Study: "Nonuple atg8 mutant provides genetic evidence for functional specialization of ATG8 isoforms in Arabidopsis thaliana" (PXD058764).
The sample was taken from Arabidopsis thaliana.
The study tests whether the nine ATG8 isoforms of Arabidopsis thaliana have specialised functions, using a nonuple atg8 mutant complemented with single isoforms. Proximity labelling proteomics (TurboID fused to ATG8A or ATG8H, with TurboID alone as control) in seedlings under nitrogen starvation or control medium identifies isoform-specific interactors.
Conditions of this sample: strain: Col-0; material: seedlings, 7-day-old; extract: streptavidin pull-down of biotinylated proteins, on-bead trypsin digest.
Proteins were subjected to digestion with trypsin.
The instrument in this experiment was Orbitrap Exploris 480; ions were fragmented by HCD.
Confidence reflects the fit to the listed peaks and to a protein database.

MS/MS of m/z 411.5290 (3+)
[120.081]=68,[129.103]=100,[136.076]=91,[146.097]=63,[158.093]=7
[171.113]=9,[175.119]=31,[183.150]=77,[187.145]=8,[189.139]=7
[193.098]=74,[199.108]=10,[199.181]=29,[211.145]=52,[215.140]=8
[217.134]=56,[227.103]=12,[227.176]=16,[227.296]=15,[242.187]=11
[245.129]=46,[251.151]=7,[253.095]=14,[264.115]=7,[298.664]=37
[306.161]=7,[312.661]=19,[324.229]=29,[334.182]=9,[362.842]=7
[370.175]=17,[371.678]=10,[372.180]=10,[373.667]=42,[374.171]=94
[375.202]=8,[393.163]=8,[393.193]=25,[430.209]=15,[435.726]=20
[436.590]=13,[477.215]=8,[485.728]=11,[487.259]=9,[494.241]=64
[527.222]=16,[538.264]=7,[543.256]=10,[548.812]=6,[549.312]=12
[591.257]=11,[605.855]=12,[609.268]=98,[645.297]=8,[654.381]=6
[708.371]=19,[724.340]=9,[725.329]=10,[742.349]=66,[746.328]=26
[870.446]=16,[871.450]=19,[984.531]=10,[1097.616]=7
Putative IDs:
* [+26.0157]-FAELHDTSMR, probability 75%
Observed mass: 1231.565 Da
Fragment assignments: 175.119: y1; 306.161: y2; 393.193: y3; 494.241: y4; 609.268: y5; 746.328: y6; 373.667: y6 2+; 430.209: y7 2+; 245.129: b2; 374.171: b3; 487.259: b4; 312.661: b5 2+; 370.175: b6 2+; 158.093: y1-NH3; 477.215: y4-NH3; 591.257: y5-H2O; 485.728: y8-H2O 2+; 146.097: a1; 217.134: a2; 251.151: internal LH; 253.095: internal HD; 120.081: F immonium